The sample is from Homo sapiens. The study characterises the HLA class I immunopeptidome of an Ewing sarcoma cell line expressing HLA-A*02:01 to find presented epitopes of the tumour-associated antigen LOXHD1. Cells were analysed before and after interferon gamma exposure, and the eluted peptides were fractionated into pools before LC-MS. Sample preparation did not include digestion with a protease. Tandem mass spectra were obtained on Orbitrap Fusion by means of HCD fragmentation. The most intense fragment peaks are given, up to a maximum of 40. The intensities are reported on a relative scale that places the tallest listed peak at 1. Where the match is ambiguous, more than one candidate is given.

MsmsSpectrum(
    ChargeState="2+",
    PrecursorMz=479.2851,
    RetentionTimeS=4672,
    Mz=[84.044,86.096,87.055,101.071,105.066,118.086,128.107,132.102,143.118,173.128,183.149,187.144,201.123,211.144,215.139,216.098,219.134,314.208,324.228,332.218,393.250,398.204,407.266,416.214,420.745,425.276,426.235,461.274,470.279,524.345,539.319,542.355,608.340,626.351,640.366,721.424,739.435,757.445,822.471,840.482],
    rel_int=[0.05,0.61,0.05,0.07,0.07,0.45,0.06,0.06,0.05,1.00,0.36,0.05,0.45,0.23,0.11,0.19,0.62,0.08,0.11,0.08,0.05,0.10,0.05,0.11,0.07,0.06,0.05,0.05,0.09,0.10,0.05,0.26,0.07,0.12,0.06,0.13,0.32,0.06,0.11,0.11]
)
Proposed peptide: SISQPILTV (prob. 0.99)
Elemental formula: C43H76N10O14
Mass error: +1.5 ppm
Matched intensity: 91%
Bonds covered: 5 of 8
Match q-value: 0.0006
Protein match: Nucleoprotein TPR (TPR, P12270)
Observed mass: 956.556 Da
Residues whose order the peaks leave open: S1-I2, S3-Q4, P5-I6
Assigned peaks:
84.044: imm Q-NH3
86.096: imm L/I
101.071: imm Q
118.086: y1
173.128: a2
183.149: internal-PI-CO
187.144: internal-LT-CO
201.123: b2
211.144: internal-PI
215.139: internal-LT
216.098: internal-SQ
219.134: y2
314.208: y3-H2O
324.228: internal-PIL
332.218: y3
398.204: b4-H2O
416.214: b4
425.276: internal-PILT
426.235: internal-ISQP
470.279: p-H2O++
524.345: y5-H2O
542.355: y5
608.340: b6-H2O
626.351: b6
721.424: b7-H2O
739.435: b7
757.445: y7
822.471: b8-H2O
840.482: b8